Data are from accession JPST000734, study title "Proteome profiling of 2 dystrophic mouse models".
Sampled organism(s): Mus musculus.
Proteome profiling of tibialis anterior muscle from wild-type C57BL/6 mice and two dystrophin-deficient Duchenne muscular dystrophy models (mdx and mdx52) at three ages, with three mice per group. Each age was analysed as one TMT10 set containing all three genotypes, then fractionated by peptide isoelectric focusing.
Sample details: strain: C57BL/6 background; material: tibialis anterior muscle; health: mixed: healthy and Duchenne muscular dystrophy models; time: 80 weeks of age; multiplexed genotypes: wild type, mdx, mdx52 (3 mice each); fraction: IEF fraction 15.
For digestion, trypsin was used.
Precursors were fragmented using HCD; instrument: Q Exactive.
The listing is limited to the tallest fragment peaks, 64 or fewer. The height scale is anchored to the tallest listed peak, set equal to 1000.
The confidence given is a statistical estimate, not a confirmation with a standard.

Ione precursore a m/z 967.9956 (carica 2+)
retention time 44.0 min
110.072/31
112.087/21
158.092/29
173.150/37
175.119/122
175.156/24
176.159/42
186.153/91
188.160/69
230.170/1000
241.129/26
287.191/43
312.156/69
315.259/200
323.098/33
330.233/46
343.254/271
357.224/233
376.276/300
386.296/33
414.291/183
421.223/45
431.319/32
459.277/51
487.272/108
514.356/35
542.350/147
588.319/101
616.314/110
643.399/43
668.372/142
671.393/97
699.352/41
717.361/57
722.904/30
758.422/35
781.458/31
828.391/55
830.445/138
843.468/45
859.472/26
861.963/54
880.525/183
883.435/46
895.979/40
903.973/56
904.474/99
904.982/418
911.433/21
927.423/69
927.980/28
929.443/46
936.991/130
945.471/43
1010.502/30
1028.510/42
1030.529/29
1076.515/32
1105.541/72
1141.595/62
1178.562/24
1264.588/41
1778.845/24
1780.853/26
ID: [+229.1629]-LAQESTMDIEN[-17.0265]DK[+229.1629]
Confidence: moderate
Neutral mass: 1933.977 Da
Peak annotations: {"376.28": "y1 +K[+229.1629]", "588.32": "y3 +N[-17.0265]D", "717.36": "y4 +E", "830.45": "y5 +I", "945.47": "y6 +D", "1076.52": "y7 +M", "1264.59": "y9 +ST", "343.25": "b1 +[+229.1629]-L", "414.29": "b2 +A", "542.35": "b3 +Q", "671.39": "b4 +E", "758.42": "b5 +S", "859.47": "b6 +T", "1105.54": "b8 +MD", "699.35": "y4-18", "315.26": "a1", "386.30": "a2", "514.36": "a3", "643.40": "a4", "230.17": "whole tag"}